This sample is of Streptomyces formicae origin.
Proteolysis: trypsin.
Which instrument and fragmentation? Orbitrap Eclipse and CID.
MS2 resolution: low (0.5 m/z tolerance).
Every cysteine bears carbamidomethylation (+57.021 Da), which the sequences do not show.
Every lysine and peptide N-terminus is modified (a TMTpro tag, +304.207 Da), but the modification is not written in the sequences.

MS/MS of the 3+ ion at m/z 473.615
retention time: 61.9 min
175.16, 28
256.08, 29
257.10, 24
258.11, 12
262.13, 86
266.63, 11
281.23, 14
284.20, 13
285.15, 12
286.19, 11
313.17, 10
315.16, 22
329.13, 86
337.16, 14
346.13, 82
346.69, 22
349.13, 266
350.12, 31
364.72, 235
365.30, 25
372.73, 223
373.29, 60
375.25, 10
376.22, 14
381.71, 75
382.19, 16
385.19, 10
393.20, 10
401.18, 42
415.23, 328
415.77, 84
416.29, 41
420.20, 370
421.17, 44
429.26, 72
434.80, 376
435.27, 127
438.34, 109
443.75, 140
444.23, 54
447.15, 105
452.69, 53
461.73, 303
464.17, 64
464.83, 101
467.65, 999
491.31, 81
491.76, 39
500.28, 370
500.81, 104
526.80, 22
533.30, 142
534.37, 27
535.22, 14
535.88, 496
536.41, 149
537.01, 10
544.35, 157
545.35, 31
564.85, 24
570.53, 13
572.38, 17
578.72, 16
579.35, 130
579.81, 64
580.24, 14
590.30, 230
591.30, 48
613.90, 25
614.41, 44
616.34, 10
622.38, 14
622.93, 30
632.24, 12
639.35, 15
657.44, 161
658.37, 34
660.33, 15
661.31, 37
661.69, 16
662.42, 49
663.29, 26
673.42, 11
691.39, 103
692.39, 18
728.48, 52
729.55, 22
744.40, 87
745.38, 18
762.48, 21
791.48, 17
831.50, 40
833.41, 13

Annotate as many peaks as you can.
175.16 y1 | 262.13 y2 | 349.13 y3 | 420.20 y4 | 533.30 y5 | 590.30 y6 | 691.39 y7 | 346.13 y7^2 | 762.48 y8 | 381.71 y8^2 | 438.34 y9^2 | 544.35 b3 | 657.44 b4 | 728.48 b5 | 364.72 b5^2 | 415.23 b6^2 | 443.75 b7^2 | 500.28 b8^2 | 535.88 b9^2 | 579.35 b10^2 | 622.93 b11^2 | 744.40 y8-H2O | 372.73 y8-H2O^2 | 464.83 y10-H2O^2 | 434.80 b7-H2O^2 | 491.31 b8-H2O^2 | 613.90 b11-H2O^2 | 467.65 precursor-H2O^3 | 350.12 y3 iso1 | 421.17 y4 iso1 | 534.37 y5 iso1 | 545.35 b3 iso1 | 591.30 y6 iso1 | 658.37 b4 iso1 | 692.39 y7 iso1 | 729.55 b5 iso1 | 745.38 y8-H2O iso1

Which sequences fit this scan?
  APAIATGLASSR, very strong

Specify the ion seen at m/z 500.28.
That's b8^2 at m/z 500.28, in other words the first 8 residues (APAIATGL), charge 2+.

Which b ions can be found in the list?
b3, b4, b5, b6, b7, b8, b9, b10 and b11.

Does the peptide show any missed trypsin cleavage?
No missed sites.